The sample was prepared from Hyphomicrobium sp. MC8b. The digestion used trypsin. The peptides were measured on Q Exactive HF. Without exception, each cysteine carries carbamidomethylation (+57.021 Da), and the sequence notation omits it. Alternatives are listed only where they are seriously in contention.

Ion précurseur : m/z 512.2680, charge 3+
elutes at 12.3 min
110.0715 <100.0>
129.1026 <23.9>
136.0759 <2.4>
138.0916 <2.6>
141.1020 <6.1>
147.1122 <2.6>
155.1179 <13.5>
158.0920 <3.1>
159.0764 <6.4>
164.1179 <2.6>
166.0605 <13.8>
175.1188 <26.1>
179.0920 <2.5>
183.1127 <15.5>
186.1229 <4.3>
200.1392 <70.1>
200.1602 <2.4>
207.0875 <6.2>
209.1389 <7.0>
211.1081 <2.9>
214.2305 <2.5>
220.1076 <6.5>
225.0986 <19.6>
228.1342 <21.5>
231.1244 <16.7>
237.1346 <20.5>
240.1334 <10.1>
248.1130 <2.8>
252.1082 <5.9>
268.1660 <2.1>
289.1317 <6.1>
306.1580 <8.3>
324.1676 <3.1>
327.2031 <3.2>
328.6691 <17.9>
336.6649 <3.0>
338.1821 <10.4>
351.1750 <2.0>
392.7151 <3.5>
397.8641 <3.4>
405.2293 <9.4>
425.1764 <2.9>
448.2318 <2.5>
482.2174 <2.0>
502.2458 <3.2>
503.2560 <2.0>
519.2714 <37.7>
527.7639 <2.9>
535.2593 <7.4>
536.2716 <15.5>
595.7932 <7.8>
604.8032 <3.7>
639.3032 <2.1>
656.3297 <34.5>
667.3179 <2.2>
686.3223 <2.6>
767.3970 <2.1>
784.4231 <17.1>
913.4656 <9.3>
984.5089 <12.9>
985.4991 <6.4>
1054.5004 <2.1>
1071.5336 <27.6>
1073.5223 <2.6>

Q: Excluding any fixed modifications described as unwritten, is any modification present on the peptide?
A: No, nothing to report.

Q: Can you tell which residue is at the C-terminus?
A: Arginine (R)

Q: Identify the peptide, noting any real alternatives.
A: NLVHSAEKHNVMR, 99%

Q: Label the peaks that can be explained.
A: y1 (175.1188); y2 (306.1580); y3 (405.2293); y4 (519.2714); y5 (656.3297); y5++ (328.6691); y6 (784.4231); y6++ (392.7151); y7 (913.4656); y8 (984.5089); y9 (1071.5336); y9++ (536.2716); y10++ (604.8032); b2 (228.1342); b3 (327.2031); y1-NH3 (158.0920); y2-NH3 (289.1317); y4-NH3 (502.2458); y5-NH3 (639.3032); y6-NH3 (767.3970); y7-H2O++ (448.2318); y9-NH3 (1054.5004); y9-NH3++ (527.7639); y10-H2O++ (595.7932); b2-NH3 (211.1081); a2 (200.1392); int. SA (159.0764); int. HS-H2O (207.0875); int. VH-CO (209.1389); int. HS (225.0986); int. VH (237.1346); int. HN (252.1082); int. VHS (324.1676); int. HNV (351.1750); int. HSAE (425.1764); int. HNVM (482.2174); Imm-H (110.0715)

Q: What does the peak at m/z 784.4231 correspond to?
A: You are looking at y6 at m/z 784.4231, which corresponds to the last 6 residues (KHNVMR), charge 1+.

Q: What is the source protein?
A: 3-isopropylmalate dehydrogenase (leuB, A0A1I7NSU4, Hyphomicrobium facile), residues 187 to 199.

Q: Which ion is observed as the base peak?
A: mz=110.0715; ion=Imm-H; description=the immonium ion of histidine